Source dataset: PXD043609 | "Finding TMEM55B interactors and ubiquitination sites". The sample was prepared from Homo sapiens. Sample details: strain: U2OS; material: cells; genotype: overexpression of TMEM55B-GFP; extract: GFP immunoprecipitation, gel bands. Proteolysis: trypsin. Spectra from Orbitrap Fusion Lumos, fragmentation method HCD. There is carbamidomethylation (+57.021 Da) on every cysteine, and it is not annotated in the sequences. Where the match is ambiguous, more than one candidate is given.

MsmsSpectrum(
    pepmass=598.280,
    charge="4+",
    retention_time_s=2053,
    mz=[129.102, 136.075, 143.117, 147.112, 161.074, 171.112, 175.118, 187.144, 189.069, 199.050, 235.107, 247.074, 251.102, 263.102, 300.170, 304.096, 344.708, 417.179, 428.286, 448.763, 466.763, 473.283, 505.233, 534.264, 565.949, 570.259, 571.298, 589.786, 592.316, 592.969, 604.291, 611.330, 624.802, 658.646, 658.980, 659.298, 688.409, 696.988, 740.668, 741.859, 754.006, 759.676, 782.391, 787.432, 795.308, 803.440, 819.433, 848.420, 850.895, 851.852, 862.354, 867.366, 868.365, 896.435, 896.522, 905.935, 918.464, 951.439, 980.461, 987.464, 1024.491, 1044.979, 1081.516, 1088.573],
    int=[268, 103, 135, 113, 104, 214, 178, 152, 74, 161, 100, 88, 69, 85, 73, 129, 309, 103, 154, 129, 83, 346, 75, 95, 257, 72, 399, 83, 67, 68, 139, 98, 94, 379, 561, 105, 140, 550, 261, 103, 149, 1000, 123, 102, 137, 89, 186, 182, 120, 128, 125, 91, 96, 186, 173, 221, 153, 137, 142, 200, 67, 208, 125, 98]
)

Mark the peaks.
- imm(Y), 136.075
- a2+, 143.117
- internal GM-CO, 161.074
- b2+, 171.112
- y1+, 175.118
- internal GM, 189.069
- internal MD, 247.074
- internal GMD, 304.096
- y6++, 344.708
- b4+, 417.179
- y4+, 473.283
- y15+++, 565.949
- y16+++, 604.291
- y11++, 624.802
- y17+++, 658.646
- y17+++ iso1, 658.980
- y6+, 688.409
- y18+++, 696.988
- y19+++, 740.668
- y13++, 741.859
- y20+++, 759.676
- y7+, 803.440
- y15++, 848.420
- b15++, 851.852
- y16++, 905.935
- y8+, 918.464
- y17++, 987.464
- y18++, 1044.979
- y10+, 1088.573

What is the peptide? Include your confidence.
- LGMDYDGRPHCGLDDSKNIAR | high, 99%

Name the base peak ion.
You are looking at y20+++ at m/z 759.676, which corresponds to the last 20 residues (GMDYDGRPHCGLDDSKNIAR), charge 3+.

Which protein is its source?
3'-5' exoribonuclease 1 (ERI1, Q8IV48), residues 284 to 304.

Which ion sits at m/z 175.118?
It is y1+ at m/z 175.118: the last residue (R), charge 1+.

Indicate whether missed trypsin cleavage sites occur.
Uncut after K17; total 1.